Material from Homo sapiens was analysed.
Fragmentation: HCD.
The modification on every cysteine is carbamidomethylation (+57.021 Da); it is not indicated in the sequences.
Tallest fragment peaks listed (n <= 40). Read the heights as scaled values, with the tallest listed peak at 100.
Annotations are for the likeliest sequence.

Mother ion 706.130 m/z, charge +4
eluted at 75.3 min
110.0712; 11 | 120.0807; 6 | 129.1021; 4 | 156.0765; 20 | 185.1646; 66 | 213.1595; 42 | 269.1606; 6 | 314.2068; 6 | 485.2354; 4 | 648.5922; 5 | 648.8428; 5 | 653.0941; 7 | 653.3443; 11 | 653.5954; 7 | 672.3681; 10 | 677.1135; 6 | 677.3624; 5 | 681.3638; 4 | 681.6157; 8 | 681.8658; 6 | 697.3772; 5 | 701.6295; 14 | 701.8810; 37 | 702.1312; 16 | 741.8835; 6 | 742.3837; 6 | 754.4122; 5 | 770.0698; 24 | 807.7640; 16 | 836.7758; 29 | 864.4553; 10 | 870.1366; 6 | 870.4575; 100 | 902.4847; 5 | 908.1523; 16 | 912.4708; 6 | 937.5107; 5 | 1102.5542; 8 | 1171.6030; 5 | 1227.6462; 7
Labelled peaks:
ion	m/z
y1	156.0765
y2	269.1606
y4	485.2354
y10	1102.5542
y12^2	672.3681
y16^2	912.4708
y21^3	770.0698
y22^3	807.7640
y23^3	836.7758
y24^3	870.4575
y24^4	653.0941
y25^3	908.1523
y25^4	681.3638
b2	213.1595
b3	314.2068
a2	185.1646
precursor-18^4	701.6295
precursor-17^4	701.8810
immonium H	110.0712
immonium F	120.0807
y24^4+i	653.3443
y24^4+2i	653.5954
y25^4+i	681.6157
y25^4+2i	681.8658
precursor-17^4+i	702.1312
Plausible peptides:
1. VLTSLGDAIKHLDDLKGTFAQLSELH [probable, 90%]
Modified residues: none; Calculated monoisotopic mass: 2820.5022 Da; Explained intensity: 85%; Bond coverage: 11 of 25; From protein: Hemoglobin subunit gamma-2 (HBG2, P69892); Taxon: Homo sapiens